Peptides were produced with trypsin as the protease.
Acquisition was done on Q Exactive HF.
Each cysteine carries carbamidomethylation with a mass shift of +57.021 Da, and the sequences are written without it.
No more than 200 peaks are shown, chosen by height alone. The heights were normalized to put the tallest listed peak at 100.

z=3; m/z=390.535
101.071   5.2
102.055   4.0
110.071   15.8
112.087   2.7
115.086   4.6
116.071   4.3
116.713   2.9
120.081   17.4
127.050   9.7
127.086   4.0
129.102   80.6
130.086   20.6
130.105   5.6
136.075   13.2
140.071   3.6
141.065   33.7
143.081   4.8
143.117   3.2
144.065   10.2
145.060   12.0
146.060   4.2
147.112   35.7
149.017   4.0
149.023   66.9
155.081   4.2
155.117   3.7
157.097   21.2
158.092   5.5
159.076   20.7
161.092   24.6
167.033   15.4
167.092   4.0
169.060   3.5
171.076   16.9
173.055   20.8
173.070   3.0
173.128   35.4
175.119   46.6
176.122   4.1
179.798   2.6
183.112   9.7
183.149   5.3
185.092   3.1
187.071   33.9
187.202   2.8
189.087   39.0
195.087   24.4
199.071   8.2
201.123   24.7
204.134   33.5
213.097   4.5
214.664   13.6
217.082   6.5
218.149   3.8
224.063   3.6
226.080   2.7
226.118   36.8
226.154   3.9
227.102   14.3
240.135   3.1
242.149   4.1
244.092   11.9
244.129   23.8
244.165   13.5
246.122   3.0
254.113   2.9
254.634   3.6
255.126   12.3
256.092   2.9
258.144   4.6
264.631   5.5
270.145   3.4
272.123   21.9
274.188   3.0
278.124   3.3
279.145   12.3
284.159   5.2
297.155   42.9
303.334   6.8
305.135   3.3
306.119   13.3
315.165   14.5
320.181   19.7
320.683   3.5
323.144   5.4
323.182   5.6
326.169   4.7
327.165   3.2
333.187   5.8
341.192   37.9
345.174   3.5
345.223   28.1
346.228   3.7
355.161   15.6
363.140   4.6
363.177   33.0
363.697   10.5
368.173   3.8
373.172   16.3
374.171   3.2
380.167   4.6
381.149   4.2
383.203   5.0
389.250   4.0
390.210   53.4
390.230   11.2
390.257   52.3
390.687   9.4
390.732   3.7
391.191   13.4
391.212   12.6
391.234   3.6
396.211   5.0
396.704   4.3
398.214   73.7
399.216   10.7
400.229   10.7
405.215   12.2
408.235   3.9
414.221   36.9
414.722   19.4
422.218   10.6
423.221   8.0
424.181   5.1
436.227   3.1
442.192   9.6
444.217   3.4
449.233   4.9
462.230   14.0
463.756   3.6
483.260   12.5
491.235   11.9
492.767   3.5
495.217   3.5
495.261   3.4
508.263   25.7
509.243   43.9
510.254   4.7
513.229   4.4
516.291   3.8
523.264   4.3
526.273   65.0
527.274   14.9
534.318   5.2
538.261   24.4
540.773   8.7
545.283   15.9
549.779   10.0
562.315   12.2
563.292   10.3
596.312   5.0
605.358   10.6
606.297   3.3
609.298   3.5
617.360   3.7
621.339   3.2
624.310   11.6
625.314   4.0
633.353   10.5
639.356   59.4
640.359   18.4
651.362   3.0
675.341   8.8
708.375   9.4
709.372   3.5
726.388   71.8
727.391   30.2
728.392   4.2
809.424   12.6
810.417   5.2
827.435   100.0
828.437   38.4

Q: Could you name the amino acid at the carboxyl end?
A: K (lysine).

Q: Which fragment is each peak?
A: imm. Q = 101.071; imm. H = 110.071; y1-H2O = 129.102; y1-NH3 = 130.086; y1-H2O+i = 130.105; internal N(deam)G-CO = 145.060; y1 = 147.112; internal GV = 157.097; a2 = 159.076; internal TS-CO = 161.092; internal GH-CO = 167.092; b2-H2O = 169.060; internal TS-H2O = 171.076; internal N(deam)G = 173.055; internal VT-CO = 173.128; internal VT-H2O = 183.112; b2 = 187.071; internal TS = 189.087; internal GH = 195.087; internal VT = 201.123; y2 = 204.134; b3-H2O = 226.080; internal GVT-H2O = 240.135; internal LQ = 242.149; b3 = 244.092; y5-NH3^2 = 255.126; internal GVT = 258.144; internal N(deam)GV = 272.123; y6^2 = 320.181; y6^2+i = 320.683; internal QGH = 323.144; y3-H2O = 323.182; y3 = 341.192; internal GVTS = 345.174; y7^2 = 363.697; internal N(deam)GVT = 373.172; internal QGHG = 380.167; y4 = 398.214; y4+i = 399.216; y8-H2O^2 = 405.215; y8^2 = 414.221; y8^2+i = 414.722; internal LQGH = 436.227; y9^2 = 463.756; y10-H2O^2 = 483.260; y5-NH3 = 509.243; b6-H2O = 513.229; y5 = 526.273; y5+i = 527.274; y11-H2O^2 = 540.773; y11^2 = 549.779; y6 = 639.356; y6+i = 640.359; y7-H2O = 708.375; y7-H2O+i = 709.372; y7 = 726.388; y7+i = 727.391; y7+2i = 728.392; y8-H2O = 809.424; y8 = 827.435; y8+i = 828.437

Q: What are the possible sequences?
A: AN(deam)GVTSLQGHGK
Reliability: secure

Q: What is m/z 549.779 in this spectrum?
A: m/z 549.779: y11^2, the last 11 residues (NGVTSLQGHGK), charge 2+.

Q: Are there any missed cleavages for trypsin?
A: No, none.

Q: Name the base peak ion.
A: m/z 827.435 is y8: the last 8 residues (TSLQGHGK), charge 1+.